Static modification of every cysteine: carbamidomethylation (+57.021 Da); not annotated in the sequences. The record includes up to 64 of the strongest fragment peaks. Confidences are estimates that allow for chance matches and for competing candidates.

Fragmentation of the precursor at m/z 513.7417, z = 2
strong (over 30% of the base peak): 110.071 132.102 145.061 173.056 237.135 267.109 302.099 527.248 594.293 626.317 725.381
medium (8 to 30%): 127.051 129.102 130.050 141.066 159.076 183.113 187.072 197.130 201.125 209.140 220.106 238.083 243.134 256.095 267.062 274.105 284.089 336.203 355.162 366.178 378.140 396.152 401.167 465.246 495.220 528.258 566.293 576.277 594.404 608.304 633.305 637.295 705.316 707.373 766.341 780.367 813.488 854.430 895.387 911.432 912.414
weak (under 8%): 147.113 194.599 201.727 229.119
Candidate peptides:
1) DGEVVHEEL 99%
Calculated mass: 1025.4666 Da
Matched intensity: 77%
Bonds covered: 7 of 8
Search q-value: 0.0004
From protein: Endoplasmin (BV898_01780, A0A1W0X9N6)
Protein's organism: Hypsibius exemplaris
Observed mass: 1025.469 Da
Fragment matches: y1 132.102; y4 527.248; y5 626.317; y6 725.381; y7 854.430; b2 173.056; b3 302.099; b4 401.167; b6 637.295; b7 766.341; b8 895.387; y2-H2O 243.134; y5-H2O 608.304; y6-H2O 707.373; b3-H2O 284.089; a2 145.061; a3 274.105; int(GE-CO) 159.076; int(GE) 187.072; int(EV-CO) 201.125; int(VH-CO) 209.140; int(EV) 229.119; int(VH) 237.135; int(HE) 267.109; int(VVH) 336.203; int(VHE) 366.178; int(HEE-H2O) 378.140; int(HEE) 396.152; int(EVVH) 465.246; int(VHEE) 495.220; Imm-H 110.071

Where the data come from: Organisms in this study: Ramazzottius varieornatus and Hypsibius exemplaris. The sample: material: storage cells; treatment: starved 48 h. Proteins were digested with trypsin. The measurements used Orbitrap Exploris 480 as the mass spectrometer and HCD for fragmentation.